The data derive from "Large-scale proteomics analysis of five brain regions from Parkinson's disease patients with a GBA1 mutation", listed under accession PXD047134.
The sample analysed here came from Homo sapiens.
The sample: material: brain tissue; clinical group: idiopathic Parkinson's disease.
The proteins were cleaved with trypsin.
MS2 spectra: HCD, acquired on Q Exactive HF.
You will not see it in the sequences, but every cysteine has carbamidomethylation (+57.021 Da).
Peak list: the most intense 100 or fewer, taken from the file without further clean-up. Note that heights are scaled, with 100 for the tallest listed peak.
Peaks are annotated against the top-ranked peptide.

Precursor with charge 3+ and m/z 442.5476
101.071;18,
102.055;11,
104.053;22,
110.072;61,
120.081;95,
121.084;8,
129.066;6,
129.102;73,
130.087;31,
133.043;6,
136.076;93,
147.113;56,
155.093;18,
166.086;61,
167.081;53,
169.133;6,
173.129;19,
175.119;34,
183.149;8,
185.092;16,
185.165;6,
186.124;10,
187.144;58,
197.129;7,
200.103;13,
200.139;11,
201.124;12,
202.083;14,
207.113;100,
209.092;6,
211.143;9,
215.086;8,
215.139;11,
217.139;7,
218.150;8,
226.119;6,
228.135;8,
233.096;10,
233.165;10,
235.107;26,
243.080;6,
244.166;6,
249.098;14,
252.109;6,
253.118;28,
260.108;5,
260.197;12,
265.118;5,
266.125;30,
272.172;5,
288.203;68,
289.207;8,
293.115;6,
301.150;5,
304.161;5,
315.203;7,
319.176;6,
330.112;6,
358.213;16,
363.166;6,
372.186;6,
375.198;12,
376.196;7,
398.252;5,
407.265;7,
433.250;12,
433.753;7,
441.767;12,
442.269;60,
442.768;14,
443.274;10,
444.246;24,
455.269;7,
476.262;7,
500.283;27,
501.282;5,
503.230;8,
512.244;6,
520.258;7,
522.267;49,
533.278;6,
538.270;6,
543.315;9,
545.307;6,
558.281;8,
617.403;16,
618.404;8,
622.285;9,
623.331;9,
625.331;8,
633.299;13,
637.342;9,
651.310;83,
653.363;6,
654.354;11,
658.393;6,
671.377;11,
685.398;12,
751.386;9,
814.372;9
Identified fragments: 288.20 [y2+], 110.07 [H immonium], 175.12 [y1+], 500.28 [y4+], 104.05 [M immonium], 102.06 [a1+], 233.10 [a2+], 751.39 [y6+], 637.34 [y5+], 289.21 [y2+ M+1], 376.20 [y6++], 319.18 [y5++], 243.08 [b2-H2O+], 330.11 [b3-H2O+], 533.28 [y9++], 501.28 [y4+ M+1]
Peptide: EMSNINHPDIR
Posterior probability: 0.99
Formula: C54H88N18O19S | Monoisotopic mass: 1324.6194 Da | Precursor error: +1.2 ppm | Share of listed intensity explained: 16% | Bonds covered: 6 of 10 | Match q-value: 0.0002 | Source protein: Protein MON2 homolog (MON2, Q7Z3U7) | Position in protein: 871-881 | Measured neutral mass: 1324.621 Da
Looks chimeric with: HQPIFIK, charge 2, m/z 441.76; its peaks: 147.11 [y1+], 260.20 [y2+], 266.13 [b2+], 407.27 [y3+], 476.26 [b4+], 617.40 [y5+], 623.33 [b5+]